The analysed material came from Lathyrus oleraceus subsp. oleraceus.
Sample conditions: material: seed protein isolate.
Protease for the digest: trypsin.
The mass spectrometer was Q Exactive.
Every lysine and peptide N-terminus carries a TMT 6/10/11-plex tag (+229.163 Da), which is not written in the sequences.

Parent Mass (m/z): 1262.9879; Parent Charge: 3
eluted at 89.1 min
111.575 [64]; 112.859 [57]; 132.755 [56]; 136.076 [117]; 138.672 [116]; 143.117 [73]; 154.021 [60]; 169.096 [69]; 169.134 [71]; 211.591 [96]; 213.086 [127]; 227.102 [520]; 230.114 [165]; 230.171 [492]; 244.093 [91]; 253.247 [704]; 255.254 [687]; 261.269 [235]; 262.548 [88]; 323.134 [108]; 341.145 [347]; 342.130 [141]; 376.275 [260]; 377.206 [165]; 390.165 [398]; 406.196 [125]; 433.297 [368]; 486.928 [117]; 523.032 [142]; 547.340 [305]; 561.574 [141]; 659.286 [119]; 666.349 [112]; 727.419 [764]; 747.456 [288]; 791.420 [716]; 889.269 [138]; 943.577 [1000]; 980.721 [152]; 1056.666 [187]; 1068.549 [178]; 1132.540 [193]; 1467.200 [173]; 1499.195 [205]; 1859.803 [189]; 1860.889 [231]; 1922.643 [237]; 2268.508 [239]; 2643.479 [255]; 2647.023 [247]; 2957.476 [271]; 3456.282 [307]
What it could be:
* M[+15.9949]ISVDPEDAPDQPEYLEIGIESGLPVSLNGK, 90%
Precursor mass error: +2.4 ppm
Explained intensity: 48%
Backbone bonds with an ion: 9 of 30
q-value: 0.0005
Order not shown by the fragments: I2-D5, P6-D8, A9-G23, P25-V26, S27-L28
Peak annotations: 376.275 is y(1), 433.297 is y(2), 547.340 is y(3), 747.456 is y(5), 943.577 is y(7), 1056.666 is y(8), 377.206 is b(1), 791.420 is b(5), 1132.540 is b(8), 727.419 is b(5)-CH4SO, 1068.549 is b(8)-CH4SO, 341.145 is int(PDQ), 342.130 is int(DPE), 390.165 is int(PEY), 406.196 is int(EYL), 136.076 is imm Y, 230.171 is whole tag